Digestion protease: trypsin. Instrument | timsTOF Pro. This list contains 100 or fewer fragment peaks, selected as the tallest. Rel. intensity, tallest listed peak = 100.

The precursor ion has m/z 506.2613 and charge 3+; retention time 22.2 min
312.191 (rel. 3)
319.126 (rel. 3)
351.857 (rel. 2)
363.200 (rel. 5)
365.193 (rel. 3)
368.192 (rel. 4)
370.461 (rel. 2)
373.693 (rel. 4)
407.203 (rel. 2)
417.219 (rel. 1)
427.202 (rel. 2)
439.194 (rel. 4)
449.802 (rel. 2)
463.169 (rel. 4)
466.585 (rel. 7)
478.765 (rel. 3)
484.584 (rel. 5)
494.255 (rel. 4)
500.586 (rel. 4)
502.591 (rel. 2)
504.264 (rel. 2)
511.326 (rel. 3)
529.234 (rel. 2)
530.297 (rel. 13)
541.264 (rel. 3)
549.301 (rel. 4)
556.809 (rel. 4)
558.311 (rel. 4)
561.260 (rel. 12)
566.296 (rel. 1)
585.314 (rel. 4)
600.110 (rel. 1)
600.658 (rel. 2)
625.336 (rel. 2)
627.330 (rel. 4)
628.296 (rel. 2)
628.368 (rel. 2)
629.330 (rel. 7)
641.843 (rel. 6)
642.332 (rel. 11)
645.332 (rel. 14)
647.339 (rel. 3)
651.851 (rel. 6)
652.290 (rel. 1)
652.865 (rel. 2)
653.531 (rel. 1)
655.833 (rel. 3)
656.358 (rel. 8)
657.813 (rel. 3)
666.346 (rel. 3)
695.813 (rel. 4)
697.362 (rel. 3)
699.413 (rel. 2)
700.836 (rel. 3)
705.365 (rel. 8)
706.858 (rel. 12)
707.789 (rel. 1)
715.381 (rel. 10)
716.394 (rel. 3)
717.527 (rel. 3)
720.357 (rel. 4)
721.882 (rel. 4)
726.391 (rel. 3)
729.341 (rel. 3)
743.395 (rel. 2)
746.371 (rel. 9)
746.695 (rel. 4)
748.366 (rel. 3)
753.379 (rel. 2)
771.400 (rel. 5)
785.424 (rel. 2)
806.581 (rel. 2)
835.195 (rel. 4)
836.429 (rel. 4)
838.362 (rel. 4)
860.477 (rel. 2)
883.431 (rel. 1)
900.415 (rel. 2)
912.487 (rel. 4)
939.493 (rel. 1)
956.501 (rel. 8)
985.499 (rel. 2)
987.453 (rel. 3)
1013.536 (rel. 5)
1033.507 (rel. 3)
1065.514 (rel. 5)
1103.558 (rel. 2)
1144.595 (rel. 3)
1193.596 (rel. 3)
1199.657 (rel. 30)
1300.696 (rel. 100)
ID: SETSRPLTDLQNR [almost certain]
Modified residues: none | Elemental formula: C61H105N21O24 | Bond coverage: 9 of 12 | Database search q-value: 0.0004 | Neutral mass: 1515.762 Da
Assignments: y(11)+ (1300.696); y(10)+ (1199.657); y(5)+ (645.332); y(4)+ (530.297); y(12)-NH3++ (706.858); b(5)+ (561.260); y(11)-NH3++ (642.332); y(12)++ (715.381); y(6)+ (746.371); y(8)+ (956.501); y(11)-H2O++ (641.843); b(7)+ (771.400); precursor-NH3+++ (500.586); y(5)-H2O+ (627.330); y(9)++ (556.809); y(6)++ (373.693); internal PLT (312.191); y(8)++ (478.765); y(6)-NH3+ (729.341); b(7)-H2O+ (753.379); y(5)-NH3+ (628.296); y(8)-NH3+ (939.493); y(3)+ (417.219)